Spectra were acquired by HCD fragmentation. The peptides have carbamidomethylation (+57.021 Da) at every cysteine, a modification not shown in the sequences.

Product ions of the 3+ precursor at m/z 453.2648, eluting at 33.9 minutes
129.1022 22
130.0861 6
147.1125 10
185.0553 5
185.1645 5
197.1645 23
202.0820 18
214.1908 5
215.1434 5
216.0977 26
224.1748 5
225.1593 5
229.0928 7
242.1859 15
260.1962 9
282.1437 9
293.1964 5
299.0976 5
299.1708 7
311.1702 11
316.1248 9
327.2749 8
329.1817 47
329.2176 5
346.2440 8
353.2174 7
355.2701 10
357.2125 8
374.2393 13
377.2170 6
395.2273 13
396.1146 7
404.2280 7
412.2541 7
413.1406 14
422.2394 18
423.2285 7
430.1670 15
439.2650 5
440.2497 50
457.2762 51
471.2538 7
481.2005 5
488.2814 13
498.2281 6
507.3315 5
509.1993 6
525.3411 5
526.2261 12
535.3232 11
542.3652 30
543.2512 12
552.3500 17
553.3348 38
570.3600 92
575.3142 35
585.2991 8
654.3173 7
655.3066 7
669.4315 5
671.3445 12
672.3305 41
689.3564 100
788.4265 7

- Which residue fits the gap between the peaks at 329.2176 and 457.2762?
  The spacing comes out at 128.0586. That corresponds to glutamine (Q), residue mass 128.0586.

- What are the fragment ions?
  y1 147.11; y2 260.20; y3 374.24; y4 488.28; y5 575.31; y6 689.36; y7 788.43; b2 242.19; b3 329.22; b4 457.28; b5 570.36; b6 669.43; y1-H2O 129.10; y1-NH3 130.09; y3-NH3 357.21; y4-NH3 471.25; y6-H2O 671.34; y6-NH3 672.33; b2-H2O 224.17; b2-NH3 225.16; b4-H2O 439.27; b4-NH3 440.25; b5-H2O 552.35; b5-NH3 553.33; a2 214.19; a5 542.37; internal NS 202.08; internal SQ 216.10; internal NN 229.09; internal LSQ-H2O 311.17; internal NSN 316.12; internal LSQ 329.18; internal NSNN 430.17

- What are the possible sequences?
  KLSQLVNSNNLK
Est. probability: 99%

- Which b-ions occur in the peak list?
  b2, b3, b4, b5 and b6.

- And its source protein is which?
  Carboxypeptidase A4 (CPA4, Q9UI42), residues 39 to 50.

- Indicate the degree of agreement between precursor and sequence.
  By calculation the m/z is 453.2648, which means an error of 0.0 ppm.

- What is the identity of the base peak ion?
  The ion y6 gives the peak at m/z 689.3564; it corresponds to the last 6 residues (NSNNLK), charge 1+.